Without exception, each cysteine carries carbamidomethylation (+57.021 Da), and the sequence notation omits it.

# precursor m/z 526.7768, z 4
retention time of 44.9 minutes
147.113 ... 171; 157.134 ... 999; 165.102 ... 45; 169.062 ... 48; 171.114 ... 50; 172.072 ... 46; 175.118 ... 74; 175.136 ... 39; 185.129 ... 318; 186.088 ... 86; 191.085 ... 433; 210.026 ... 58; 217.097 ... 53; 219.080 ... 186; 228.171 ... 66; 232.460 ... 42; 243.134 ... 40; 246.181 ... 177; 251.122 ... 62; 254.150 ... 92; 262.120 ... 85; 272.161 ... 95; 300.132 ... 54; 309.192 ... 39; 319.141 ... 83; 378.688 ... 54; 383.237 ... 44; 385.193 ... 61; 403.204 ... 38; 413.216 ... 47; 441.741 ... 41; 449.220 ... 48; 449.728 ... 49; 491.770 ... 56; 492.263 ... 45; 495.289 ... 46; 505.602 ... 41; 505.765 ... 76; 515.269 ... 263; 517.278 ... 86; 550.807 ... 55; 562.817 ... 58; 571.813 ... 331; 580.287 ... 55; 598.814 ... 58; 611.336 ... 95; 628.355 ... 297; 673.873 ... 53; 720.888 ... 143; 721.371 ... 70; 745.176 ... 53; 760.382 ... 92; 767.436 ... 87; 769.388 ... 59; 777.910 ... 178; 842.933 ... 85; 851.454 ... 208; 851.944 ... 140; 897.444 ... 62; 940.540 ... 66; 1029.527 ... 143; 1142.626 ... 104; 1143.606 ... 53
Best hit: AISMFNGQLLFDRPMHVK - very high
Molecular formula: C95H150N26O24S2
Calculated monoisotopic mass: 2103.0758 Da
Matched intensity: 73%
Bond coverage: 14 of 17
Cleavage: one end was not made by the enzyme
Order taken from the database: A1-I2, G7-Q8, P14-M15
Ions assigned:
147.113 ... 171 y1; 157.134 ... 999 a2; 165.102 ... 45 ?; 169.062 ... 48 ?; 171.114 ... 50 ?; 172.072 ... 46 internal NG; 175.118 ... 74 ?; 175.136 ... 39 ?; 185.129 ... 318 b2; 186.088 ... 86 internal GQ; 191.085 ... 433 internal SM-CO; 210.026 ... 58 ?; 217.097 ... 53 ?; 219.080 ... 186 internal SM; 228.171 ... 66 y2-H2O; 232.460 ... 42 ?; 243.134 ... 40 ?; 246.181 ... 177 y2; 251.122 ... 62 ?; 254.150 ... 92 b3-H2O; 262.120 ... 85 internal FN; 272.161 ... 95 b3; 300.132 ... 54 internal NGQ; 309.192 ... 39 ?; 319.141 ... 83 internal FNG; 378.688 ... 54 ?; 383.237 ... 44 y3; 385.193 ... 61 b4-H2O; 403.204 ... 38 b4; 413.216 ... 47 internal NGQL; 441.741 ... 41 y7 2+; 449.220 ... 48 ?; 449.728 ... 49 ?; 491.770 ... 56 ?; 492.263 ... 45 ?; 495.289 ... 46 ?; 505.602 ... 41 ?; 505.765 ... 76 ?; 515.269 ... 263 y8 2+; 517.278 ... 86 ?; 550.807 ... 55 ?; 562.817 ... 58 ?; 571.813 ... 331 y9 2+; 580.287 ... 55 ?; 598.814 ... 58 ?; 611.336 ... 95 y5; 628.355 ... 297 y10 2+; 673.873 ... 53 ?; 720.888 ... 143 y12 2+; 721.371 ... 70 ?; 745.176 ... 53 ?; 760.382 ... 92 ?; 767.436 ... 87 y6; 769.388 ... 59 y13-NH3 2+; 777.910 ... 178 y13 2+; 842.933 ... 85 y14-NH3 2+; 851.454 ... 208 y14 2+; 851.944 ... 140 ?; 897.444 ... 62 ?; 940.540 ... 66 ?; 1029.527 ... 143 y8; 1142.626 ... 104 y9; 1143.606 ... 53 ?

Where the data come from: This one is from Homo sapiens. Proteolysis was carried out with trypsin.